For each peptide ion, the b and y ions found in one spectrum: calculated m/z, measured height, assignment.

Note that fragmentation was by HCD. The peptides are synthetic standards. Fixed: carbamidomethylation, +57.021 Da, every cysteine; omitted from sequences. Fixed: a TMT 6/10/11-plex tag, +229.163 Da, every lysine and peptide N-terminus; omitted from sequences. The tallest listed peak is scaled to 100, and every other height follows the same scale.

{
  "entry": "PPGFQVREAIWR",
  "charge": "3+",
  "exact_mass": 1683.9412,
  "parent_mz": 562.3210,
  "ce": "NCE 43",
  "data": [[175.119, 100, "y1"], [327.223, 7, "b1"], [361.198, 16, "y2"], [415.735, 2, "y6^2+"], [474.282, 9, "y3"], [481.297, 67, "b3"], [506.301, 11, "b7^2+"], [545.319, 30, "y4"], [570.822, 21, "b8^2+"], [602.833, 3, "y9^2+"], [606.340, 33, "b9^2+"], [628.366, 35, "b4"], [631.344, 3, "y10^2+"], [662.882, 15, "b10^2+"], [674.362, 24, "y5"], [679.870, 26, "y11^2+"], [756.424, 31, "b5"], [855.493, 5, "b6"], [1140.636, 2, "b8"], [1358.733, 4, "y11"]]
}

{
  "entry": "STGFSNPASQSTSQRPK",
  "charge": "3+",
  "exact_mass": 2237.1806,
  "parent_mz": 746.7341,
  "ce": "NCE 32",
  "data": [[317.202, 20, "b1"], [473.328, 60, "y2"], [622.340, 20, "b4"], [708.394, 60, "y11^2+"], [709.372, 40, "b5"], [823.415, 100, "b6"], [883.437, 20, "b15^2+"]]
}

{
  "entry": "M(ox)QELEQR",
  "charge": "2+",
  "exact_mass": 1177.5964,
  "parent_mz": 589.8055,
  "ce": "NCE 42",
  "data": [[175.119, 52, "y1"], [303.178, 100, "y2"], [377.206, 5, "b1"], [432.220, 4, "y3"], [505.264, 4, "b2"], [545.304, 24, "y4"], [634.307, 11, "b3"], [674.347, 6, "y5"], [747.391, 4, "b4"], [802.405, 14, "y6"], [876.433, 3, "b5"]]
}

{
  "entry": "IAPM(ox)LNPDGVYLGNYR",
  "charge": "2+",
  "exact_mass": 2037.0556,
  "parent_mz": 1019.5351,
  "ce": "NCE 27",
  "data": [[343.254, 53, "b1"], [414.291, 100, "b2"], [509.247, 6, "y4"], [771.464, 6, "b5"], [785.394, 6, "y6"], [812.893, 12, "y14^2+"], [848.412, 12, "y15^2+"], [885.507, 18, "b6"], [941.484, 65, "y8"], [1097.586, 29, "b8"], [1153.564, 18, "y10"], [1624.779, 12, "y14"]]
}

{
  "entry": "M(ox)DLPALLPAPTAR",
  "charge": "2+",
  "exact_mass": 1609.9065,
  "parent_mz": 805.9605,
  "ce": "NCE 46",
  "data": [[175.119, 100, "y1"], [246.156, 26, "y2"], [347.204, 4, "y3"], [377.206, 6, "b1"], [444.257, 44, "y4"], [492.233, 29, "b2"], [515.294, 10, "y5"], [605.317, 17, "b3"], [612.346, 74, "y6"], [702.369, 3, "b4"], [725.430, 19, "y7"], [773.406, 13, "b5"], [838.515, 10, "y8"], [886.491, 5, "b6"], [909.552, 9, "y9"], [1006.604, 47, "y10"], [1119.688, 46, "y11"], [1234.715, 12, "y12"]]
}

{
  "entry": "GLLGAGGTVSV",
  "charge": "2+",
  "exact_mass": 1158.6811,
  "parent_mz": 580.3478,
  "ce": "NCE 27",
  "data": [[118.086, 6, "y1"], [205.118, 100, "y2"], [304.187, 10, "y3"], [400.276, 5, "b2"], [405.234, 2, "y4"], [513.360, 9, "b3"], [519.277, 2, "y6"], [570.381, 9, "b4"], [641.418, 32, "b5"], [698.440, 15, "b6"], [755.461, 26, "b7"], [856.509, 84, "b8"], [955.577, 63, "b9"], [1042.609, 2, "b10"]]
}

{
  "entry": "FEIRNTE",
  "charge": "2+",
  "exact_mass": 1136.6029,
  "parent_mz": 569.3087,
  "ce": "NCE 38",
  "data": [[148.060, 11, "y1"], [249.108, 22, "y2"], [363.151, 4, "y3"], [377.239, 23, "b1"], [388.237, 44, "b4^2+"], [445.258, 21, "b5^2+"], [495.782, 10, "b6^2+"], [506.281, 100, "b2"], [519.252, 10, "y4"], [619.365, 41, "b3"], [632.336, 73, "y5"], [761.379, 21, "y6"], [775.466, 4, "b4"]]
}

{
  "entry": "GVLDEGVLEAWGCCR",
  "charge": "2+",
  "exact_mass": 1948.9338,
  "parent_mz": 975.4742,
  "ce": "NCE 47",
  "data": [[175.119, 33, "y1"], [287.192, 100, "b1"], [335.150, 14, "y2"], [386.260, 63, "b2"], [495.180, 5, "y3"], [499.344, 20, "b3"], [552.202, 13, "y4"], [614.371, 68, "b4"], [738.281, 7, "y5"], [743.414, 22, "b5"], [800.435, 57, "b6"], [809.318, 20, "y6"], [899.504, 23, "b7"], [1012.588, 7, "b8"], [1051.445, 3, "y8"], [1141.630, 6, "b9"], [1207.535, 4, "y10"], [1336.577, 6, "y11"]]
}

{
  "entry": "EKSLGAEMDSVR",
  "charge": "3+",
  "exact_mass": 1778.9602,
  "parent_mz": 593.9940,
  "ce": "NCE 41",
  "data": [[175.119, 81, "y1"], [274.187, 8, "y2"], [358.739, 7, "b2^2+"], [359.213, 16, "b1"], [361.219, 100, "y3"], [402.255, 18, "b3^2+"], [458.797, 14, "b4^2+"], [476.246, 6, "y4"], [487.308, 35, "b5^2+"], [522.826, 29, "b6^2+"], [587.348, 62, "b7^2+"], [607.287, 19, "y5"], [652.868, 8, "b8^2+"], [710.381, 61, "b9^2+"], [711.385, 18, "y11^2+"], [736.329, 5, "y6"], [753.897, 8, "b10^2+"], [807.367, 7, "y7"], [864.388, 26, "y8"], [977.472, 9, "y9"], [1064.504, 12, "y10"], [1173.688, 4, "b7"]]
}